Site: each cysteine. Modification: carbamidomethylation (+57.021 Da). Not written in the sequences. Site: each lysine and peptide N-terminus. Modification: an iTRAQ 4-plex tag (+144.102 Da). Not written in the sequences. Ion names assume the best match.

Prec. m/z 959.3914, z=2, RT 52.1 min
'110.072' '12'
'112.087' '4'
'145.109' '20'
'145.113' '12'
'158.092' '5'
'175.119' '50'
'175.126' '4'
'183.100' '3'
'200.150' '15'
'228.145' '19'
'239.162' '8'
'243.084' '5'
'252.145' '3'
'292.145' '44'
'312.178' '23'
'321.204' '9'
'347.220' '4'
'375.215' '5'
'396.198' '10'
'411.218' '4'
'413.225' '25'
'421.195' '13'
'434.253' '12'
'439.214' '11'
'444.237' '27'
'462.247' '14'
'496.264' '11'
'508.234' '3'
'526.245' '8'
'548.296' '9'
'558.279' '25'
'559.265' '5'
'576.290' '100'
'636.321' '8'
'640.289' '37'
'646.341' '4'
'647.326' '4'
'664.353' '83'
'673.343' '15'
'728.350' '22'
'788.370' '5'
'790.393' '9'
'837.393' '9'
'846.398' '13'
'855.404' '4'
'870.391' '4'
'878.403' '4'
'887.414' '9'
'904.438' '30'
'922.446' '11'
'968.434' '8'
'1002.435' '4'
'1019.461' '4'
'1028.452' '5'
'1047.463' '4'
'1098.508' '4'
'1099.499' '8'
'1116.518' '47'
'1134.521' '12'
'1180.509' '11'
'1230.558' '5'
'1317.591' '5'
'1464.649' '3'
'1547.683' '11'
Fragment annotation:
110.072  imm H
112.087  imm R-NH3
145.109  whole tag
158.092  y1-NH3
175.119  y1
292.145  b1
312.178  y2
375.215  b2-CH4SO
396.198  y3-NH3
411.218  a2
413.225  y3
439.214  b2
462.247  b3-CH4SO
496.264  y4-CH4SO
508.234  b3-H2O
526.245  b3
576.290  b4-CH4SO
640.289  b4
664.353  y6-CH4SO
673.343  b5-CH4SO
728.350  y6
788.370  b6-CH4SO
968.434  y9-H3PO4
1180.509  y11-H3PO4
Leading candidate: M[Oxidation]FSNPDNGS[Phospho]PAM[Oxidation]THR
P(correct): 0.99
Modified residues: oxidation on M1, phosphorylation on S9 and oxidation on M12
Chemical formula: C72[13C]3H117N23[15N]O29PS2
Intensity explained: 57%
Protein match: Electrogenic sodium bicarbonate cotransporter 1 (Slc4a4, O88343)
Residues: 237-251
Measured neutral mass: 1916.768 Da

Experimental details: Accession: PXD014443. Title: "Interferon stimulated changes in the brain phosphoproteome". The sample was sourced from Mus musculus. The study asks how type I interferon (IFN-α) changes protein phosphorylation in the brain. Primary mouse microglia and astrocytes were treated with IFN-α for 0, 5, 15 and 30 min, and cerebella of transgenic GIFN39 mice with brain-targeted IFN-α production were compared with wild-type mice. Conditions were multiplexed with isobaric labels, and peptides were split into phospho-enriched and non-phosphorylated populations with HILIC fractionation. Conditions of this sample: material: primary astrocytes; extract: singly phosphorylated peptides; fraction: 2. Cleaved with trypsin. MS instrument: Q Exactive.